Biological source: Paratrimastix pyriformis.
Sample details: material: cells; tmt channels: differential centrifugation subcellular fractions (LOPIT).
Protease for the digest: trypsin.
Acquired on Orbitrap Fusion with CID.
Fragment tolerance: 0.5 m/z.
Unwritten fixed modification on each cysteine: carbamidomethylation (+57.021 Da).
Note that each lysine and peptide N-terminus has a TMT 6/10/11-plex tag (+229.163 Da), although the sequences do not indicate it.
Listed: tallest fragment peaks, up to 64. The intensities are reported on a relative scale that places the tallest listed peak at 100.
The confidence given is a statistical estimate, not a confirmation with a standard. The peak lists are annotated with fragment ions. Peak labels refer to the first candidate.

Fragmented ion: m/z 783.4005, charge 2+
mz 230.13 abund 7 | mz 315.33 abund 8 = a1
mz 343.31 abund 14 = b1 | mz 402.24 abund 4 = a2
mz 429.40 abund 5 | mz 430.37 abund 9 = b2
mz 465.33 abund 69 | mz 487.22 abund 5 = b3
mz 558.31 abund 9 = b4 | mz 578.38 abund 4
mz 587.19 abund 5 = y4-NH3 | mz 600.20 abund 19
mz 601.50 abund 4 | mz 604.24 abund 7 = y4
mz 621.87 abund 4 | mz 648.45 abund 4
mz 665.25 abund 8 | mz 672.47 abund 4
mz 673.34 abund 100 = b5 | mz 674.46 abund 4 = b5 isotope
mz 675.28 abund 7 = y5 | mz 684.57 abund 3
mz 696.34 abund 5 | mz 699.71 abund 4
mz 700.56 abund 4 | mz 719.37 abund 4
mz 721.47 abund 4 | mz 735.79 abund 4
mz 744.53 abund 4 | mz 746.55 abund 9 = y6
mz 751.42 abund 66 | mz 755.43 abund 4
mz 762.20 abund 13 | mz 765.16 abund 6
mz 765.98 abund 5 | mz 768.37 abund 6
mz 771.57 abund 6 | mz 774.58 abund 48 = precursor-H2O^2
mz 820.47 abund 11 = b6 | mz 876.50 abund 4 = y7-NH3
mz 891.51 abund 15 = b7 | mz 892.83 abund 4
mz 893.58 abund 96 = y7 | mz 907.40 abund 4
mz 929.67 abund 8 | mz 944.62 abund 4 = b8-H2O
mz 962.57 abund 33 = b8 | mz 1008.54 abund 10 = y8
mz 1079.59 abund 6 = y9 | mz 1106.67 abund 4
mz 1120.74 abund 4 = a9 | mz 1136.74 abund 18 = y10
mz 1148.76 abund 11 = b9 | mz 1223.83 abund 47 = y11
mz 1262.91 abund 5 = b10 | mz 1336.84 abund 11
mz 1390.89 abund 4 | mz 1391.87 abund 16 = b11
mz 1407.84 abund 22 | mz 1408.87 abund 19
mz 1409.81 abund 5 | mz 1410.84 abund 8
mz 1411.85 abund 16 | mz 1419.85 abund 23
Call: LSGADFAAWNER
Chance of being right: 99%
Formula: C67[13C]4H105N18[15N]O21
Share of listed intensity explained: 56%
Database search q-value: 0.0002
From protein: Phospholipid-transporting ATPase (PAPYR_2665, A0ABQ8URX3)
Position in protein: 653-664
Stretches of unproven order: none